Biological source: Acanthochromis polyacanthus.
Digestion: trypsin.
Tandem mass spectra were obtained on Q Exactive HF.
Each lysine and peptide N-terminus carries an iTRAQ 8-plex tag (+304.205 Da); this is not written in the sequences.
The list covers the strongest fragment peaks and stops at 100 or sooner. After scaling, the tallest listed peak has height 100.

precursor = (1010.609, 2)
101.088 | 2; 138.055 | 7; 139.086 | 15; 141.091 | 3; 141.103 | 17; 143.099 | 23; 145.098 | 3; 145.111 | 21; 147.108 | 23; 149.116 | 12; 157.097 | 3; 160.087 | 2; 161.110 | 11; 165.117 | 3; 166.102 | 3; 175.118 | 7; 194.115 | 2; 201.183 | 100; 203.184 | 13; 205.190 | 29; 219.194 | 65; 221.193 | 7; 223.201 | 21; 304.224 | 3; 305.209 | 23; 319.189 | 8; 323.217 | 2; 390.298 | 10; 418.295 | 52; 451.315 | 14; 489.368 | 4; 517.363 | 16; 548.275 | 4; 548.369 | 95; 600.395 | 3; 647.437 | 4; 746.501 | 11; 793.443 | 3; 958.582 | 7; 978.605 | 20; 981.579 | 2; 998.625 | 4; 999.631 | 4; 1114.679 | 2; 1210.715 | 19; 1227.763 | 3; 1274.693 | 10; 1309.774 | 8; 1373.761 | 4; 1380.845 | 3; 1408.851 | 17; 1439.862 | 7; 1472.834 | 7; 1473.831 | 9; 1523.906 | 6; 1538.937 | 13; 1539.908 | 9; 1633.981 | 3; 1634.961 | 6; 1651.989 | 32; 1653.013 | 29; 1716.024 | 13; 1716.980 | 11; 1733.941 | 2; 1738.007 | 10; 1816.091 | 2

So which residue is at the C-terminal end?
Lysine (K).

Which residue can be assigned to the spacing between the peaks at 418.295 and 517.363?
The observed gap, 99.068, agrees with the residue mass of valine (V), 99.068.

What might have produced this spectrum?
IVM[+15.9949]ELRPDVVPK (prob. 99%)

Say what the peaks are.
{"whole tag": 305.209, "a1": 390.298, "b1": 418.295, "y1": 451.315, "a2": 489.368, "b2": 517.363, "y2": 548.369, "b3-64": 600.395, "y3": 647.437, "y4": 746.501, "b4": 793.443, "y6": 958.582, "p-64^2": 978.605, "b6-64": 998.625, "b6-64 M+1": 999.631, "y7": 1114.679, "y8-17": 1210.715, "y8": 1227.763, "b8": 1274.693, "b9-64": 1309.774, "b9": 1373.761, "b10": 1472.834, "b10 M+1": 1473.831}

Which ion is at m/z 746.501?
m/z 746.501 is due to y4, that is, the last 4 residues (VVPK), charge 1+.

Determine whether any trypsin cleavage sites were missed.
Missed cleavages: none.

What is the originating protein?
Peptidyl-prolyl cis-trans isomerase (A0A3Q1FRH5), residues 20 to 31.